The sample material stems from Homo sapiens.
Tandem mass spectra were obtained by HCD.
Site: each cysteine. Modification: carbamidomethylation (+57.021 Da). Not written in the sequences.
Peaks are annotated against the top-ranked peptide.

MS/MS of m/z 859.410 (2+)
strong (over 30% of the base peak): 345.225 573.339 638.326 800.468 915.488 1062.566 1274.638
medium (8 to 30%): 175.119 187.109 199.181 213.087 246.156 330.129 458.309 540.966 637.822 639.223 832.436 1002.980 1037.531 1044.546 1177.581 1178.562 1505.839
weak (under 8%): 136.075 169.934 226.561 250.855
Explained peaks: 175.119 y1 | 246.156 y2 | 345.225 y3 | 458.309 y4 | 573.339 y5 | 800.468 y7 | 915.488 y8 | 1062.566 y9 | 1177.581 y10 | 1274.638 y11 | 637.822 y11^2 | 330.129 b3 | 1044.546 y9-H2O | 639.223 b6-NH3 | 187.109 a2 | 213.087 internal PD
Peptide matches:
* VDDNPDFDNLDIVAR - almost certain, 99%
Formula: C73H112N20O28
Calculated mass: 1716.7955 Da
Cleavages seen: 11 of 14
Source protein: Coiled-coil domain-containing protein 97 (CCDC97, Q96F63)
Residues: 306-320
Taxon: Homo sapiens
Measured neutral mass: 1716.805 Da
Order not shown by the fragments: V1-D3, N9-L10